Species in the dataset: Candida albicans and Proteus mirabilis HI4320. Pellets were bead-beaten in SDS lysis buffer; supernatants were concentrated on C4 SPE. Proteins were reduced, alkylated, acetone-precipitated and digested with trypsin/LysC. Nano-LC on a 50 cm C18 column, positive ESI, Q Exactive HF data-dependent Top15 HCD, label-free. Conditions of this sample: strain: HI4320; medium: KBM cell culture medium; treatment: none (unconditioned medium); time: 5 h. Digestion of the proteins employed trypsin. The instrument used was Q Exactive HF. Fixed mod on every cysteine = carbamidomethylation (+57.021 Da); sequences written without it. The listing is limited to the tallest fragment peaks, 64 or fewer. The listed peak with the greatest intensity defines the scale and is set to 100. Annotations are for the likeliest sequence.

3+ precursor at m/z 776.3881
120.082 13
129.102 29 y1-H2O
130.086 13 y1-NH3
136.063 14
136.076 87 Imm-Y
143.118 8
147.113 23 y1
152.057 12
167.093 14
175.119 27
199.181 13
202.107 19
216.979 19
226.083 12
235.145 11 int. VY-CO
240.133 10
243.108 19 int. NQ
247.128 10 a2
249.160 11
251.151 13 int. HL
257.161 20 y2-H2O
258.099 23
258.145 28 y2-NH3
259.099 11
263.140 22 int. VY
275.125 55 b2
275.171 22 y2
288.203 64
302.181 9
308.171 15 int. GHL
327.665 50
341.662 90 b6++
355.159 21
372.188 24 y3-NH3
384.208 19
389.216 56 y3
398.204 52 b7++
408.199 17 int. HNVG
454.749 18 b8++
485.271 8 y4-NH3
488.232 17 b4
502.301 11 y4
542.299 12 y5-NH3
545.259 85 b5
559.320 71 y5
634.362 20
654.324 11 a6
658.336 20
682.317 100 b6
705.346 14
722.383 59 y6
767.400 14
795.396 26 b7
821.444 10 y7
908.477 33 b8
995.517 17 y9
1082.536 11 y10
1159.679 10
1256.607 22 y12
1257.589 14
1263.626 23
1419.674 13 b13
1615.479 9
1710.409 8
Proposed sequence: HHNVGHLIYSSSSSVYGLNQK - 99%
Modifications: none
Error: -1.3 ppm
Share of listed intensity explained: 69%
Residues the ladder does not order: N3-V4